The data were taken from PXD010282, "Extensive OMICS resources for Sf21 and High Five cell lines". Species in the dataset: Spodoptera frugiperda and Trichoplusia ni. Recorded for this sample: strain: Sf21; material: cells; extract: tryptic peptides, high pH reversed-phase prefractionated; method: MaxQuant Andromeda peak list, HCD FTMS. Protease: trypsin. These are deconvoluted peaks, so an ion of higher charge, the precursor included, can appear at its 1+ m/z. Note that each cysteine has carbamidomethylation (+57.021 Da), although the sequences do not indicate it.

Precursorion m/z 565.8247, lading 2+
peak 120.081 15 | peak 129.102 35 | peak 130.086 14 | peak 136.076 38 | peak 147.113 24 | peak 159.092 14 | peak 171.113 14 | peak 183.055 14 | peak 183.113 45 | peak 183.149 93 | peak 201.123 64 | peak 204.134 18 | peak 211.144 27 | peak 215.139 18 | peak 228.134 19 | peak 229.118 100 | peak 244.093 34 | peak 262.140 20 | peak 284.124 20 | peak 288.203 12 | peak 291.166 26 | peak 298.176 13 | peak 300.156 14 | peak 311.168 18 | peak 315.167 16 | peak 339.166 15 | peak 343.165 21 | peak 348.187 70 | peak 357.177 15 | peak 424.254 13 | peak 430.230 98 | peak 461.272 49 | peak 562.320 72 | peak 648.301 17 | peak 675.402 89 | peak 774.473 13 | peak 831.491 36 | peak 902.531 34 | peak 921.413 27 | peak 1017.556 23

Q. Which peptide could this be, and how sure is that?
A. LDAGVITLGSGK (prob. 99%)

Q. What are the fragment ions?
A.
229.118: b2
675.402: y7
562.320: y6
348.187: y4
201.123: a2
461.272: y5
831.491: y9
129.102: y1-H2O
244.093: int(DAG)
902.531: y10
291.166: y3
147.113: y1
1017.556: y11
228.134: int(AGV)
215.139: int(IT)
204.134: y2
315.167: int(LGSG)
357.177: b4
339.166: b4-H2O
171.113: int(LG)
130.086: y1-NH3
300.156: b3
774.473: y8

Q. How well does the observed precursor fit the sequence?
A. By calculation the m/z is 565.8244, which means an error of +0.5 ppm.

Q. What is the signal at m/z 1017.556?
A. Identity of m/z 1017.556: y11 - the last 11 residues (DAGVITLGSGK), charge 1+.

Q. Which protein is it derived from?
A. E3 ubiquitin-protein ligase listerin (LOC126912747, A0A9R0EBW1, Spodoptera frugiperda), residues 33 to 44; the same sequence is also encoded elsewhere (other genes: 1).

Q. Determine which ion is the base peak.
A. Ion: b2. m/z: 229.118. Corresponds to the first 2 residues (LD), charge 1+.